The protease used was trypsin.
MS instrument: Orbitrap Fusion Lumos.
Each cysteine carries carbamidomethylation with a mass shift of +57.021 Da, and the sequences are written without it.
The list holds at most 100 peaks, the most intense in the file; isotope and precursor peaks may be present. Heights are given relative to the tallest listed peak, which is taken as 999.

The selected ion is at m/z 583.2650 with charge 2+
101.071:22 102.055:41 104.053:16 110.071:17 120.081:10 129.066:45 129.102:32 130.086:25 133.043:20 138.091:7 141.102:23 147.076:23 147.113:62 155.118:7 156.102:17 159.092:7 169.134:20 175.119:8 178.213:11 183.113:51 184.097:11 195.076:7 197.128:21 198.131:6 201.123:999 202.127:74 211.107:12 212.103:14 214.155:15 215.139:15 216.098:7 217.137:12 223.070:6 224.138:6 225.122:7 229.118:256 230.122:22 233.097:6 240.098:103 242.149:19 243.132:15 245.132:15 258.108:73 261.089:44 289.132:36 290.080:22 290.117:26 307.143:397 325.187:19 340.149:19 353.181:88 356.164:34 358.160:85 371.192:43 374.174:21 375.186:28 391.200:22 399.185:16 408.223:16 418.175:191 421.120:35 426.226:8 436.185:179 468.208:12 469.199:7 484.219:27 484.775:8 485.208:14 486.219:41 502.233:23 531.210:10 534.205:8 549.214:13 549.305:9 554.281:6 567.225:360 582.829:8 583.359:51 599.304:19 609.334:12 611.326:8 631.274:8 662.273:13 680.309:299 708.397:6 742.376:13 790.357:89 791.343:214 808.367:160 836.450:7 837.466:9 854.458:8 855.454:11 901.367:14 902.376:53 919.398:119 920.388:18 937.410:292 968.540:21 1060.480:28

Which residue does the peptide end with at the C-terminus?
Lysine [K].

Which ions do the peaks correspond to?
ion	m/z
y1 +K	147.113
y2 +C	307.143
y3 +E	436.185
y4 +M	567.225
y5 +L	680.309
y6 +Q	808.367
y7 +E	937.410
b2 +DL	229.118
b3 +E	358.160
b4 +Q	486.219
b5 +L	599.304
y1-H2O	129.102
y1-NH3	130.086
y2-H2O	289.132
y2-NH3	290.117
y3-H2O	418.175
y4-H2O	549.214
y6-H2O	790.357
y6-NH3	791.343
y7-H2O	919.398
y7-NH3	920.388
b2-H2O	211.107
b3-H2O	340.149
b4-H2O	468.208
a2	201.123
int. QL-CO	214.155
int. LE-CO	215.139
int. LM-CO	217.137
int. LE-H2O	225.122
int. ME-CO	233.097
int. EQ-H2O	240.098
int. QL	242.149
int. LE	243.132
int. LM	245.132
int. EQ	258.108
int. ME	261.089
int. EC	290.080
int. LEQ-H2O	353.181
int. LME-H2O	356.164
int. LEQ	371.192
int. LME	374.174
int. MEC	421.120
int. EQLM	502.233
int. LMEC	534.205
imm. Q	101.071
imm. E	102.055
imm. M	104.053
imm. C(cam)	133.043
a2 iso1	202.127
b2 iso1	230.122

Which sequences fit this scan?
1) DLEQLMECK 0.99

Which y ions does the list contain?
y1, y2, y3, y4, y5, y6 and y7.